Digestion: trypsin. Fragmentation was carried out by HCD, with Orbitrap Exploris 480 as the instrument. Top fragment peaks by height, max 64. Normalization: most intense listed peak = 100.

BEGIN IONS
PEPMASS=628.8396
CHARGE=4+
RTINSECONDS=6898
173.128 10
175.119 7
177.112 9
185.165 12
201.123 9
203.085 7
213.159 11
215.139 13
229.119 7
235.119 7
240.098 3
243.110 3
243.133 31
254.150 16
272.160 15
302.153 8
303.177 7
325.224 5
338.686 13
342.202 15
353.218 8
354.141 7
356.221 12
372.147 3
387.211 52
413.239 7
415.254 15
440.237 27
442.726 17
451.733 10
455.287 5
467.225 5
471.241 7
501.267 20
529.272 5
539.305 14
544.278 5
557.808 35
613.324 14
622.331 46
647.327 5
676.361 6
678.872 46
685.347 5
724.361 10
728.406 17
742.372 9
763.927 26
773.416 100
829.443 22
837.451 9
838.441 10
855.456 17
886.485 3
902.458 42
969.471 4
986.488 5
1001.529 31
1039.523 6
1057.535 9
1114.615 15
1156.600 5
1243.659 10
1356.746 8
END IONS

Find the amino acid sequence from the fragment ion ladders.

The precursor at m/z 628.8396, charge 4+, has a neutral mass of 2511.329 Da.

Reading from the C-terminal end, the y series starts at water plus a proton (19.018):
y1 175.119: +156.101 = R
y2 303.177: +128.058 = Q
y3 440.237: +137.060 = H
y4 539.305: +99.068 = V
y5 676.361: +137.056 = H
y6 773.416: +97.055 = P
y7 902.458: +129.042 = E
y8 1001.529: +99.071 = V
y9 1114.615: +113.086 = L/I
y10 1243.659: +129.044 = E
y11 1356.746: +113.087 = L/I
Intact peptide (MH+) less the final y ion: 1155.59 = an unresolved gap

For the b series, read from the N-terminus and start from a proton (1.007):
b? 272.160: +271.153 = an unresolved gap
b? 742.372: +470.212 = an unresolved gap
b? 855.456: +113.084 = L/I
b? 986.488: +131.032 = M
b? 1057.535: +71.047 = A
b? 1156.600: +99.065 = V

The steps fix <271.153><470.212>LMAVLELVEPHVHQR, where a mass stands for residues that they leave open. L stands for leucine or isoleucine, which have the same mass.

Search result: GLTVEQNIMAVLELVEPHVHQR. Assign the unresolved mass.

Gap 271.153 -> GLT (271.153)
Gap 470.212 -> VEQN (470.213)
Total: 2511.327 Da calculated, 2511.329 Da from the precursor.

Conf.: 99%
Ion assignments: 173.128 is internal TV-CO, 175.119 is y1, 185.165 is internal VL-CO, 201.123 is internal TV, 203.085 is internal MA, 213.159 is internal VL, 215.139 is internal LT, 229.119 is internal VE, 235.119 is internal PH, 243.110 is internal QN, 243.133 is internal LE, 254.150 is b3-H2O, 272.160 is b3, 302.153 is internal MAV, 303.177 is y2, 338.686 is y5^2, 342.202 is internal VLE, 353.218 is b4-H2O, 387.211 is y6^2, 413.239 is internal AVLE, 440.237 is y3, 442.726 is y7-H2O^2, 451.733 is y7^2, 455.287 is internal VLEL, 501.267 is y8^2, 539.305 is y4, 557.808 is y9^2, 613.324 is y10-H2O^2, 622.331 is y10^2, 676.361 is y5, 678.872 is y11^2, 724.361 is b7-H2O, 728.406 is y12^2, 742.372 is b7, 763.927 is y13^2, 773.416 is y6, 829.443 is y14^2, 837.451 is b8-H2O, 855.456 is b8, 902.458 is y7, 969.471 is b9-NH3, 986.488 is b9, 1001.529 is y8, 1039.523 is b10-H2O, 1057.535 is b10, 1114.615 is y9, 1156.600 is b11, 1243.659 is y10, 1356.746 is y11